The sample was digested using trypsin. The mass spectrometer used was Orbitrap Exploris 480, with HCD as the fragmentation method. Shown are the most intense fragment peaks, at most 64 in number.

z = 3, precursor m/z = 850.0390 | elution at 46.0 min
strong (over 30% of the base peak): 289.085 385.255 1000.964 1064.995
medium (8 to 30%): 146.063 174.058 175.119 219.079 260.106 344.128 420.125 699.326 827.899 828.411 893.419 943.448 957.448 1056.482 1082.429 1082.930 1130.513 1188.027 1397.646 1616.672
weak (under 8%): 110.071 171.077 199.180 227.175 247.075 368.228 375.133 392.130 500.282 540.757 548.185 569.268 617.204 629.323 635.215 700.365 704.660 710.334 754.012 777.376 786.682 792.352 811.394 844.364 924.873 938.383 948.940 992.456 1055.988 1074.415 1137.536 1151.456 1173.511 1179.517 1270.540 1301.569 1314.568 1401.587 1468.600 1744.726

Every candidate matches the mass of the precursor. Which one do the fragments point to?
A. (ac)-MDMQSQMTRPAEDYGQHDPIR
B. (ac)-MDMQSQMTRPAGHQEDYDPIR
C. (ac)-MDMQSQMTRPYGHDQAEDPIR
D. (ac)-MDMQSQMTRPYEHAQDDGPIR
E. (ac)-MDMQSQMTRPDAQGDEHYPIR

The answer is C, (ac)-MDMQSQMTRPYGHDQAEDPIR.

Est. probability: 99%
Annotated peaks: Imm-H at 110.071 | a1 at 146.063 | b1 at 174.058 | y1 at 175.119 | DM-CO internal at 219.079 | DM internal at 247.075 | MQ internal at 260.106 | b2 at 289.085 | y3-NH3 at 368.228 | DMQ internal at 375.133 | y3 at 385.255 | a3 at 392.130 | b3 at 420.125 | y4 at 500.282 | y9++ at 540.757 | b4 at 548.185 | y10++ at 569.268 | b5-H2O at 617.204 | y5 at 629.323 | b5 at 635.215 | y12++ at 699.326 | y6 at 700.365 | y18+++ at 710.334 | y19+++ at 754.012 | y13++ at 777.376 | y20+++ at 792.352 | y7-NH3 at 811.394 | y14++ at 827.899 | prec-NH3+++ at 844.364 | y15++ at 893.419 | b15++ at 924.873 | y8 at 943.448 | y16-NH3++ at 948.940 | y16++ at 957.448 | y17-NH3++ at 992.456 | y17++ at 1000.964 | y18-H2O++ at 1055.988 | y18-NH3++ at 1056.482 | y18++ at 1064.995 | b18++ at 1082.429 | b18++ 13C at 1082.930 | y19++ at 1130.513 | y10 at 1137.536 | b9 at 1151.456 | y20-NH3++ at 1179.517 | y20++ at 1188.027 | y12 at 1397.646 | b12 at 1468.600